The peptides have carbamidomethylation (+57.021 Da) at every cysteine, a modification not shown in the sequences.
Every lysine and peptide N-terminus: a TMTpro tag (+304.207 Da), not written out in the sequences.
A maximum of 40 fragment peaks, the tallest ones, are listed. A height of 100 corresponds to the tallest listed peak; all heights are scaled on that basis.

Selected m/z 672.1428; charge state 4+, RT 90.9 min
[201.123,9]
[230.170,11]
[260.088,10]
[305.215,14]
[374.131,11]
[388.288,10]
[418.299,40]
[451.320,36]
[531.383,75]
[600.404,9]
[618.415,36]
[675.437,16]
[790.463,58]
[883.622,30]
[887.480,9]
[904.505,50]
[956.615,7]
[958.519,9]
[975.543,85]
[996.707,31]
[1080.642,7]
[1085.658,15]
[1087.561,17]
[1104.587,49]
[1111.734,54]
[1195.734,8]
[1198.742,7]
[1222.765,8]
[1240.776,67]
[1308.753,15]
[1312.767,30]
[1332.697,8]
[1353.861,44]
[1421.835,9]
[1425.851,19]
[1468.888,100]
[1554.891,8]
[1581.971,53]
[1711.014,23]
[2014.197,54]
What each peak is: y1 451.320 | y2 883.622 | y3 996.707 | y4 1111.734 | y5 1240.776 | y6 1353.861 | y7 1468.888 | y8 1581.971 | y9 1711.014 | b1 418.299 | b2 531.383 | b3 618.415 | b4 675.437 | b5 790.463 | b6 904.505 | b7 975.543 | b8 1104.587 | b10 1332.697 | y5-H2O 1222.765 | b3-H2O 600.404 | b6-NH3 887.480 | b7-NH3 958.519 | b8-NH3 1087.561 | internal-IS 201.123 | internal-SGD 260.088 | internal-SGDN 374.131 | tag ion 305.215
Hits: {"LISGDNAEIDLEDLKK": 0.99}
Modifications: only the fixed ones | Calculated monoisotopic mass: 2684.5418 Da | Precursor neutral mass: 2684.542 Da | Order not shown by the fragments: none

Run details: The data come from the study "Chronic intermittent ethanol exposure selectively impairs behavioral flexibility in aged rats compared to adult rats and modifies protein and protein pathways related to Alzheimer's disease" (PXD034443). Species sampled: Rattus norvegicus. Recorded for this sample: material: hippocampus; time: young adult (8 weeks old at start); tmt mix: ethanol gavage and water gavage rats; fraction: 2. Digestion enzyme: trypsin. Instrument = Q Exactive HF.